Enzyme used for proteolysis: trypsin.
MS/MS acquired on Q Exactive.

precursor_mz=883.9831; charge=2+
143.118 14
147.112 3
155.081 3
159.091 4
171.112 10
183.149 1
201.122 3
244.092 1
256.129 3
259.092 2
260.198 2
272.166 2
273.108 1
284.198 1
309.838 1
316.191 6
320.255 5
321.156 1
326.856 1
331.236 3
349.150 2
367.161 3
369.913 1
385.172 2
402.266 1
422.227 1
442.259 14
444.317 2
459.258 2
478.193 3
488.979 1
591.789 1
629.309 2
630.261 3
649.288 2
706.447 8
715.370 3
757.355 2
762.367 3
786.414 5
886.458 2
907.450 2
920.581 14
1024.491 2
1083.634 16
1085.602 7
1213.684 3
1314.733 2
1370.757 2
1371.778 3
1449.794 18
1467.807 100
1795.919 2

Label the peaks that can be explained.
147.11  y1 +K
260.20  y2 +L
331.24  y3 +A
444.32  y4 +I
706.45  y6 +YV
920.58  y8 +TI
1083.63  y9 +Y
1370.76  y12 +GTE
1467.81  y13 +P
171.11  b2 +GL
1449.79  y13-H2O
143.12  a2
155.08  int PG
256.13  int PGT
284.20  int VIA
385.17  int EPGT

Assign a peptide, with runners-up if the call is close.
GLEPGTEYTIYVIALK
Match probability: 0.99

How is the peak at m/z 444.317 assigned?
Ion y4 is the peak at m/z 444.317: the last 4 residues (IALK), charge 1+.

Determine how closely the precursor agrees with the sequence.
Theory gives m/z 883.9824; the error is then +0.8 ppm.